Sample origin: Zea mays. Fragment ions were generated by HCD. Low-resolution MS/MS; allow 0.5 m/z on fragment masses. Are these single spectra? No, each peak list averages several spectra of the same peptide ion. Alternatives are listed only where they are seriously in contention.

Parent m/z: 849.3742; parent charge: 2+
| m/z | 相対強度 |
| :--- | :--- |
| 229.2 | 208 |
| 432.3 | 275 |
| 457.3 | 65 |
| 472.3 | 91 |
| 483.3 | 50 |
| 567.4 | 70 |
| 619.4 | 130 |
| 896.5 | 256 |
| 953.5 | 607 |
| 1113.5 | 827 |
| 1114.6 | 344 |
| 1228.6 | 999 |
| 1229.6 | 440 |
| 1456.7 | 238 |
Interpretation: AGLDLDC(+57.02)GMFWEGAR (0.90)
Matched intensity: 93%; Bonds covered: 6 of 14; Residues whose order the peaks leave open: A1-L3, D4-L5, M9-W11, E12-R15
Identified fragments: 229.2 y2-NH3, 432.3 y4, 567.4 b6-H2O, 896.5 y7, 953.5 y8, 1113.5 y9, 1114.6 y9 isotope, 1228.6 y10, 1229.6 y10 isotope, 1456.7 y12